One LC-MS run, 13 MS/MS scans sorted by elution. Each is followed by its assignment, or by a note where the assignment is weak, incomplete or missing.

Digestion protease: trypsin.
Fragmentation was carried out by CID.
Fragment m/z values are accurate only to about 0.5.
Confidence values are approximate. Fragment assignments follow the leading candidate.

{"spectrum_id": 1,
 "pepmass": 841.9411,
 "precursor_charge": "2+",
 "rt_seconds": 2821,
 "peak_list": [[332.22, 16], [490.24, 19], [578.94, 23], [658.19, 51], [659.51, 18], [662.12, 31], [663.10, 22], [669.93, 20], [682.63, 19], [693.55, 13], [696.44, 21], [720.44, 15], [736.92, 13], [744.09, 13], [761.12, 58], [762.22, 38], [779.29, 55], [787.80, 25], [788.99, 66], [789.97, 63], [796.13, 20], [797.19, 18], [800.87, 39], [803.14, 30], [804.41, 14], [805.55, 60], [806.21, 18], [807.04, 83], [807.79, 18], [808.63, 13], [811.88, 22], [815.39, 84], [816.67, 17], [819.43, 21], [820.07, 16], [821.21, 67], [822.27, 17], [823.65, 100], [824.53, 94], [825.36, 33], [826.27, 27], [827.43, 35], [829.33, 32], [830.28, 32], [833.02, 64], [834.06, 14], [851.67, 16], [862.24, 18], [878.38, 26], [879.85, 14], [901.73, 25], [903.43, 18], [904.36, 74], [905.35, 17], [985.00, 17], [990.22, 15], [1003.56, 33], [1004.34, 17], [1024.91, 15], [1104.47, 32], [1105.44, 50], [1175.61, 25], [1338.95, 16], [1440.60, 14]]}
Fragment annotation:
332.22	y3
490.24	b4-H2O
658.19	y7
662.12	b6-H2O
669.93	y13^2
720.44	y14^2
779.29	b7
833.02	parent-H2O^2
878.38	b8
904.36	y9
905.35	y9 isotope
1003.56	y10
1104.47	y11
1175.61	y12
Possible peptides: {"[+57.0215]-SVTYATVVFPGGDKGK": "likely, 70%"}

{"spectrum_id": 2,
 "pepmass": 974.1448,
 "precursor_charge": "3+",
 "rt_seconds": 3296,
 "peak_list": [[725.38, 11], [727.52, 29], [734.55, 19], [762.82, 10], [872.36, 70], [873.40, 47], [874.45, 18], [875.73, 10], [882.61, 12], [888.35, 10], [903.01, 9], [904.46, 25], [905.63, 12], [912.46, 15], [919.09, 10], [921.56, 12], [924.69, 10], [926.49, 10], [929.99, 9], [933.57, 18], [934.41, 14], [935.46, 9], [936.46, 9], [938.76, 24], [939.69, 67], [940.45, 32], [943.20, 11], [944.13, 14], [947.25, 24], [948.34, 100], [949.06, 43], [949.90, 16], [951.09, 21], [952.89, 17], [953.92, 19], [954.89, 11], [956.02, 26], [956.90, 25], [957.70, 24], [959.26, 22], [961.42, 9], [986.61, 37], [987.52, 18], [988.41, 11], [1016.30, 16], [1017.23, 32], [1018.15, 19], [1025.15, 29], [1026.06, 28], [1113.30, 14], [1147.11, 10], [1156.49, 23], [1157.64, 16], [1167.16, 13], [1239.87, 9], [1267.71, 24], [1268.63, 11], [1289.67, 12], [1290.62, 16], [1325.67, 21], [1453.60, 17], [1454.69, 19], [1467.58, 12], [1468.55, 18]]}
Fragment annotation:
727.52	y14^2
734.55	b17^2
762.82	y15^2
872.36	y8
873.40	y8 isotope
888.35	b11
904.46	y18^2
986.61	y9
987.52	y9 isotope
1017.23	y20^2
1025.15	b23^2
1156.49	y11
1157.64	y11 isotope
1289.67	b28^2
1453.60	y14
1454.69	y14 isotope
1467.58	b17
Possible peptides: {"AGGSN[+0.9840]GGSGNKPQGPEAPAEGLNPYGLVAPR": "possible, 45%", "AGGSNGGSGN[+0.9840]KPQGPEAPAEGLNPYGLVAPR": "possible, 40%"}
The doubt is over which residue is modified.

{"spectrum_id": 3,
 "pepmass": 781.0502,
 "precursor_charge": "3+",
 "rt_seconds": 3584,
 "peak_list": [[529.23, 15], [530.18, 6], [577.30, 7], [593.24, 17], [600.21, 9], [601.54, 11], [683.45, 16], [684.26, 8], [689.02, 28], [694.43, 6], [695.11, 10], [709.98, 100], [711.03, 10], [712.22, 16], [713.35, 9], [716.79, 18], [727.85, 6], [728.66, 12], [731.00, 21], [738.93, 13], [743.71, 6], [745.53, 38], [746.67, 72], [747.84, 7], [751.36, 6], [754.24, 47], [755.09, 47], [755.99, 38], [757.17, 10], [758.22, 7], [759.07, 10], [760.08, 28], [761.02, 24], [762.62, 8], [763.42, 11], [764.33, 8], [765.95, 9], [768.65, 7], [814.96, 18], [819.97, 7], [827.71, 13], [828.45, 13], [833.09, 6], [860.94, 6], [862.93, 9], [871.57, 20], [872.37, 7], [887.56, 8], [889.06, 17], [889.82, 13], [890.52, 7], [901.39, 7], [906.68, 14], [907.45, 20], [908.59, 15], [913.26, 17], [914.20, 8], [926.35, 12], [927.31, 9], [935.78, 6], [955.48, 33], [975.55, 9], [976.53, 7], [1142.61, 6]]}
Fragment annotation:
529.23	y5
530.18	y5 isotope
593.24	b4
600.21	y6
709.98	y19^3
814.96	b13^2
828.45	y8
871.57	b14^2
935.78	b16^2
975.55	y9
Possible peptides: {"[+57.0215]-REHINLGC[+57.0215]DVDFDIAGPSIR": "unlikely, 20%", "REH[+57.0215]INLGC[+57.0215]DVDFDIAGPSIR": "unlikely, 5%"}
The doubt is over which residue is modified.

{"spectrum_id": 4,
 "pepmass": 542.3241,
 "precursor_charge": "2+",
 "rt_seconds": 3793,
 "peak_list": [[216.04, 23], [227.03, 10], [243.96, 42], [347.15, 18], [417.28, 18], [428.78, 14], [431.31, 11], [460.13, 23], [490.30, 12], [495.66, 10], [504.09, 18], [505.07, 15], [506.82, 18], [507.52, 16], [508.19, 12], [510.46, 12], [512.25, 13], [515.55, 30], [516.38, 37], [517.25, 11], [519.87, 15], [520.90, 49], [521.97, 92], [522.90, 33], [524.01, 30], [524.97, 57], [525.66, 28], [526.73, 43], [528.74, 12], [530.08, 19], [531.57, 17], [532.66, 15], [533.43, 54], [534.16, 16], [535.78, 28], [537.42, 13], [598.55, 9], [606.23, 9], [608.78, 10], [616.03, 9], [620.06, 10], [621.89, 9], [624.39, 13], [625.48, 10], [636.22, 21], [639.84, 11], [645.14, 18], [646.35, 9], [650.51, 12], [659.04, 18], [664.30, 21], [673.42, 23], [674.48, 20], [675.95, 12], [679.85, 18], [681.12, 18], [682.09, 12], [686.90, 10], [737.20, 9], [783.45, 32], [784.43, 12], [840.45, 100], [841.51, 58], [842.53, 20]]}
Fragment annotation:
347.15	y3
460.13	y4
533.43	parent-H2O^2
606.23	b6-H2O
624.39	b6
783.45	y7
784.43	y7 isotope
Possible peptides: {"NADPILISLK": "unlikely, 15%", "[+57.0215]-DAGPLLISLK": "unlikely, 10%", "D[+57.0215]AGPLLISLK": "unlikely, 5%"}

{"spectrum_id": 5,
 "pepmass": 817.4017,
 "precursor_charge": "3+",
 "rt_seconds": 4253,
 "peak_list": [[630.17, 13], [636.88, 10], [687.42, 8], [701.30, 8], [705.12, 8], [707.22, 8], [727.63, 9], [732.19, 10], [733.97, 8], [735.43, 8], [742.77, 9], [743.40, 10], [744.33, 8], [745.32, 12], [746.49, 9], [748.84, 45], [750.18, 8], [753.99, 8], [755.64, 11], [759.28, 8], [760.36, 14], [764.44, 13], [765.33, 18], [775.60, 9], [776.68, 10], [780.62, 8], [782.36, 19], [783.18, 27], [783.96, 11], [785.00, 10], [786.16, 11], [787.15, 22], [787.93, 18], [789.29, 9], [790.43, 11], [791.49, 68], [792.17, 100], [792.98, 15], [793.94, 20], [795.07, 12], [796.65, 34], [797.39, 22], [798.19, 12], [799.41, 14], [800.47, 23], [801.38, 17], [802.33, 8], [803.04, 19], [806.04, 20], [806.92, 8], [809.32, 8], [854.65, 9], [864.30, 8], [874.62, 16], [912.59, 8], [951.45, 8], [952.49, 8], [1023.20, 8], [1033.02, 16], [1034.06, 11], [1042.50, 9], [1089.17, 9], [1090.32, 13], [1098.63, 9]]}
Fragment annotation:
636.88	b12^2
735.43	y7
743.40	b6
793.94	b14^2
797.39	y14^2
800.47	b7
854.65	y16^2
864.30	y8
951.45	y18-H2O^2
1023.20	b18^2
Possible peptides: {"[+57.0215]-LLC[+57.0215]SVIGGTDQAQWEDITGTTK": "possible, 40%"}

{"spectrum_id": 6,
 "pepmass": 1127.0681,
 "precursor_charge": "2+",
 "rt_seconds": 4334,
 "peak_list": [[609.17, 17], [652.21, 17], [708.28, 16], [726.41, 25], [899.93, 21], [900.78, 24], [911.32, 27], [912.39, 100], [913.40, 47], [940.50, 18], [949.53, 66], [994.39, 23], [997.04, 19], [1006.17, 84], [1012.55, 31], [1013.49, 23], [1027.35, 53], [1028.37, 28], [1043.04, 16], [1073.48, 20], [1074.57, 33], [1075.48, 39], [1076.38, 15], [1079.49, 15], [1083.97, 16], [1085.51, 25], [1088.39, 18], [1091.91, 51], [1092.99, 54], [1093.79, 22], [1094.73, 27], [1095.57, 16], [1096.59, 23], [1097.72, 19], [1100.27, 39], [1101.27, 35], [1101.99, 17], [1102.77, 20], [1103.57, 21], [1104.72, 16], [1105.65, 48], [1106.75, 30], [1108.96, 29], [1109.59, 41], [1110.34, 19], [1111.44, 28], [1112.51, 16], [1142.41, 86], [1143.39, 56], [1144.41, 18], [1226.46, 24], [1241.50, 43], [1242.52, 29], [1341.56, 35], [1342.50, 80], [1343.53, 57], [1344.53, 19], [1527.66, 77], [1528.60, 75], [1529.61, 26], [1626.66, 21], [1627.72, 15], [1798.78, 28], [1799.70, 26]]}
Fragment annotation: no ion series assigned
Possible peptides: no peptide assigned

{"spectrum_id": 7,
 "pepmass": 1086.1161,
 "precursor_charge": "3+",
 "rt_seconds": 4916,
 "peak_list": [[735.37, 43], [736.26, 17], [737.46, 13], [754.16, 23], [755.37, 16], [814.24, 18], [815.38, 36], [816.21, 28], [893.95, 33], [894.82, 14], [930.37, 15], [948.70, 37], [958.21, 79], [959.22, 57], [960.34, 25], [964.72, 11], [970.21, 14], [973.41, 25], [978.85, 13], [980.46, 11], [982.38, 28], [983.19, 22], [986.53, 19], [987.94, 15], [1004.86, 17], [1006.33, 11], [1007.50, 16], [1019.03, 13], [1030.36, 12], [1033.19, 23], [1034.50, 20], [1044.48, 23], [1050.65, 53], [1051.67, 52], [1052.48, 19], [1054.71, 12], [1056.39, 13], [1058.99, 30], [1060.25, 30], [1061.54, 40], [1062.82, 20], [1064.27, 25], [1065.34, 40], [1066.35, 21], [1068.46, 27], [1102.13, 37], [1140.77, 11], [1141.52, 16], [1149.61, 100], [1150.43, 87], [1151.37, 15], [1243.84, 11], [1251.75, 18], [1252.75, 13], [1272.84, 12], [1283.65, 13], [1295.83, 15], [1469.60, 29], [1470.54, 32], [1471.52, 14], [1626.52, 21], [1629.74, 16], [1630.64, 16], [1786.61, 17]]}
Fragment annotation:
735.37	y12^2
754.16	y6
814.24	b14^2
815.38	y13^2
893.95	b15^2
958.21	b8
959.22	b8 isotope
982.38	y8
983.19	y8 isotope
1064.27	b18^2
1149.61	y19^2
1251.75	b21^2
1469.60	y12
1470.54	y12 isotope
1626.52	b14
1629.74	y13
1630.64	y13 isotope
1786.61	b15
Possible peptides: {"DDFDHDNVPDIDDIC[+57.0215]PENFDISETDFR as its M+1 isotope": "likely, 75%"}

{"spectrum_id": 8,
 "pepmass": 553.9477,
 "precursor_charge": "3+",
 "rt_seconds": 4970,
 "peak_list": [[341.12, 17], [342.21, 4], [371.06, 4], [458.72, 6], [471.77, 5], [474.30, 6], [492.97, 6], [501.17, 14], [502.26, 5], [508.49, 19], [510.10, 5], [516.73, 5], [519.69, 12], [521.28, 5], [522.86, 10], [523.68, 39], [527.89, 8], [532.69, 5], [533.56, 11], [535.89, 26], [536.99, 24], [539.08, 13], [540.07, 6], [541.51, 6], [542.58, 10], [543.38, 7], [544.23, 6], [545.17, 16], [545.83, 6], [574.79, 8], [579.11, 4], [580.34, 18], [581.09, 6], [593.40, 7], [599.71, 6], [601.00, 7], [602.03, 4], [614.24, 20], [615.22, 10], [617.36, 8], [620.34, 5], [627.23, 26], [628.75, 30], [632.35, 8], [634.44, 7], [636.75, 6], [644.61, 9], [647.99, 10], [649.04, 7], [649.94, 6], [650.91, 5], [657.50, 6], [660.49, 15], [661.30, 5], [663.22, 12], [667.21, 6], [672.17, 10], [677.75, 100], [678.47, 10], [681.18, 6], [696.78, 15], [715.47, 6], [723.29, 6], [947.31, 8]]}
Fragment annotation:
341.12	y3
501.17	y4
502.26	y4 isotope
523.68	b8^2
580.34	b9^2
614.24	y5
615.22	y5 isotope
632.35	b5
644.61	y10^2
660.49	b10^2
947.31	b7
Possible peptides: {"IEEFLE[+57.0215]EVLC[+57.0215]PPK": "unlikely, 20%", "IEEFLEE[+57.0215]VLC[+57.0215]PPK": "unlikely, 20%"}
The doubt is over which residue is modified.

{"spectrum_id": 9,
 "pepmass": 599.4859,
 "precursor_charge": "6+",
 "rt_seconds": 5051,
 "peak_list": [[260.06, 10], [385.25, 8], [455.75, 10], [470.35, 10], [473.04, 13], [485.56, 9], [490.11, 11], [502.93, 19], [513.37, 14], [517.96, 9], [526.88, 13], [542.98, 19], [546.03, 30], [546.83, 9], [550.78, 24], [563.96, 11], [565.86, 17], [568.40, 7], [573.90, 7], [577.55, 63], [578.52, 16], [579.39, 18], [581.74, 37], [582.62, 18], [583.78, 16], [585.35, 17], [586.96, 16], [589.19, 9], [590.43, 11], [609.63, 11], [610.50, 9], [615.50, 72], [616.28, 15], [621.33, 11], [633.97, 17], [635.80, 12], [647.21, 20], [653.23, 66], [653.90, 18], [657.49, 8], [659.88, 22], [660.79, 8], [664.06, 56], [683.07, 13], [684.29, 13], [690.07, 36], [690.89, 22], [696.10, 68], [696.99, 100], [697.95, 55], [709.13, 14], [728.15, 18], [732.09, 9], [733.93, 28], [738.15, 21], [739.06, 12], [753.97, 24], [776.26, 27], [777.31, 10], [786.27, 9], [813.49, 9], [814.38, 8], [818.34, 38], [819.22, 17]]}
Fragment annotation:
260.06	y2
568.40	y5-H2O
586.96	b10^2
615.50	b11^2 or y16^3
653.23	y17^3
696.10	y18^3
696.99	b12^2
818.34	b14^2
Possible peptides: {"ALHYGREC[+57.0215]ANGYLELLDHVLLTLQKPNPDLK as its M+1 isotope": "possible, 55%", "ALHYGREC[+57.0215]AN[+0.9840]GYLELLDHVLLTLQKPNPDLK": "possible, 40%"}
The 1 Da shift has two readings: isotope or deamidation.

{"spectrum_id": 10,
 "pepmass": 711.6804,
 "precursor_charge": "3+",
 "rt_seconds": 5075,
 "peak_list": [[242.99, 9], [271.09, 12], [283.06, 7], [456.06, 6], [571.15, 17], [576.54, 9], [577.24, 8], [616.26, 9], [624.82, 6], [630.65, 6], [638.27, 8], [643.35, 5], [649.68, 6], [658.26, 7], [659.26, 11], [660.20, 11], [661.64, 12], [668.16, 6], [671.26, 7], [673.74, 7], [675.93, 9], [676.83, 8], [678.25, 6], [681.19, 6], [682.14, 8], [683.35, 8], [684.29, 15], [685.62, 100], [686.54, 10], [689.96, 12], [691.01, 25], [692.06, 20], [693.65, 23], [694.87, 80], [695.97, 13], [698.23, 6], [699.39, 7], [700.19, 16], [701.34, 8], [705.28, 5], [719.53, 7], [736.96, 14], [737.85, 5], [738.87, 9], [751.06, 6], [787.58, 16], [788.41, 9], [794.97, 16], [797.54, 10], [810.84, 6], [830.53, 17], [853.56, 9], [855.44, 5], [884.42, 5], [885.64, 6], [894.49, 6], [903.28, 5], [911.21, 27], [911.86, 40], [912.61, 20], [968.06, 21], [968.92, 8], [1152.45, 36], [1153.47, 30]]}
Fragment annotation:
571.15	y5
616.26	y11^2
658.26	b6
684.29	y6
787.58	b7
788.41	b7 isotope
794.97	y14^2
797.54	y7
830.53	y15^2 or b15-H2O^2
884.42	b8-H2O
894.49	y16^2
911.86	b17^2
968.06	y17^2
Possible peptides: {"PTFQALEDFGTELIDSGHR": "probable, 90%"}
Calculated mass: 2132.0174 Da
Matched intensity: 21%
Backbone bonds with an ion: 10 of 18

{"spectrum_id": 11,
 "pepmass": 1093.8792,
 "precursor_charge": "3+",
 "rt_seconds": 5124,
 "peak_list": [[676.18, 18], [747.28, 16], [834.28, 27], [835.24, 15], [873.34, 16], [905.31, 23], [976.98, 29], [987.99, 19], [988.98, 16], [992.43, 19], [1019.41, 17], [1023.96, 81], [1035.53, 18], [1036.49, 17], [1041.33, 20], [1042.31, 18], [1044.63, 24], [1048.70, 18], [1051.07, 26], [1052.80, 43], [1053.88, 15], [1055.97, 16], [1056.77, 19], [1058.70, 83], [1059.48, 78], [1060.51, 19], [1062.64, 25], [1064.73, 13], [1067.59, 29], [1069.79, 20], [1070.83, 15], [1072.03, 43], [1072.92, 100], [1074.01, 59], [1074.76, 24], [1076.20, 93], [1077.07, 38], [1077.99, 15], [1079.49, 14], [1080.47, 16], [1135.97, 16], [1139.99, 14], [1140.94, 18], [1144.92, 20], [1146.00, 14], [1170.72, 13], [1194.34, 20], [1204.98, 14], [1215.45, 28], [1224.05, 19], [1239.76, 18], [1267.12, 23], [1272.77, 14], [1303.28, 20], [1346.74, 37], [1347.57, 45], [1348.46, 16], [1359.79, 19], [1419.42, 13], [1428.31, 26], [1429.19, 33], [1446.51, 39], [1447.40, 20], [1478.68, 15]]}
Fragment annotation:
676.18	y6
747.28	y7
834.28	y8
835.24	y8 isotope
905.31	y9
992.43	y10
1044.63	b17^2
1079.49	y11
1144.92	b19^2
1204.98	y22^2
1239.76	b10-NH3
1267.12	b22^2
1346.74	y24^2
1428.31	y25^2
Possible peptides: {"LLVVYPWTQRYFDSFGDLSSASAIM[+15.9949]GN[+0.9840]PK": "likely, 75%"}

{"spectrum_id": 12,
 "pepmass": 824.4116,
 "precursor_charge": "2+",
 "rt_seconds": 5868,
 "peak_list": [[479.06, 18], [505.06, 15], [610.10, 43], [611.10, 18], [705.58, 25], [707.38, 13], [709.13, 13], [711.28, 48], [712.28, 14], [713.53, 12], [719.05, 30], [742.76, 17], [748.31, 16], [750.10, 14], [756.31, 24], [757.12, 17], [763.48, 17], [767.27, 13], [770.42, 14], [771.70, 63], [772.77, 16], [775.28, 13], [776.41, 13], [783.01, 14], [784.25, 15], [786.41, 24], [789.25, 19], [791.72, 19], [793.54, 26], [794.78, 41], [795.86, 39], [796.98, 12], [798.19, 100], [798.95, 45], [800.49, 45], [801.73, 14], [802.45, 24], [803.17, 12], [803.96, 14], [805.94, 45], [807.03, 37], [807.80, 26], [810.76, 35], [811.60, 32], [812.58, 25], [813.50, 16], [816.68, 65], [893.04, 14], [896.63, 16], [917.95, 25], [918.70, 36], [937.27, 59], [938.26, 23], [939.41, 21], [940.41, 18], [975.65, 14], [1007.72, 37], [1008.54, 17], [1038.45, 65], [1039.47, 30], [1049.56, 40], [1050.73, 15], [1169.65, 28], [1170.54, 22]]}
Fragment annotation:
479.06	y4
610.10	y5
611.10	y5 isotope
709.13	y6
711.28	b6
712.28	b6 isotope
937.27	y8
938.26	y8 isotope
1038.45	b9
1039.47	b9 isotope
1169.65	b10
1170.54	b10 isotope
Possible peptides: {"[+57.0215]-ILLSNILDVMDEES": "unlikely, 30%"}

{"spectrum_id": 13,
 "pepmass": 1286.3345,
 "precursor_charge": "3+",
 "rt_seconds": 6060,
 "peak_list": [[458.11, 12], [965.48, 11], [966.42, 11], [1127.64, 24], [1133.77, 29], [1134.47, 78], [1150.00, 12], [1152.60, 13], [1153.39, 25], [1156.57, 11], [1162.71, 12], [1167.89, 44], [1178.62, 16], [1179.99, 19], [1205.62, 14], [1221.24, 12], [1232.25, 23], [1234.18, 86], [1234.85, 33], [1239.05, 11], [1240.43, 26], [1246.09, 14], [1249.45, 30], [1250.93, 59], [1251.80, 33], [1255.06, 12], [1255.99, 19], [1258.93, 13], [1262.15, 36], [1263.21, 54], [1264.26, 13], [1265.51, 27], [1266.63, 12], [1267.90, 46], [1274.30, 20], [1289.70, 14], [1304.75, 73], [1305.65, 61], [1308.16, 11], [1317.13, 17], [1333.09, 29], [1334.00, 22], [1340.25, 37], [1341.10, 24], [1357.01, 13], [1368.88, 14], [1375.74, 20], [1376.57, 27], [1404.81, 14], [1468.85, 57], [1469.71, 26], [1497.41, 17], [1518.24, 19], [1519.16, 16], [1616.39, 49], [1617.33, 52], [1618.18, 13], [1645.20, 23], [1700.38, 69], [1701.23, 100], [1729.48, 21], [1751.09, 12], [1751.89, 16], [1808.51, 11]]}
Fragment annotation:
458.11	b4
1127.64	y20^2
1167.89	y33^3
1178.62	b11
1205.62	y34^3
1240.43	b24-H2O^2
1249.45	b24^2 or b12
1255.99	y23^2
1304.75	y24^2
1340.25	y25^2
1375.74	y26^2 or a14
1468.85	y27^2
1518.24	y28^2
1616.39	y30^2
1700.38	y32^2
1751.09	y33^2
Possible peptides: {"[+57.0215]-VSLTPAPVVWAAPGEAPPELLC[+57.0215]LASHFFPAEGLEVK": "unlikely, 35%"}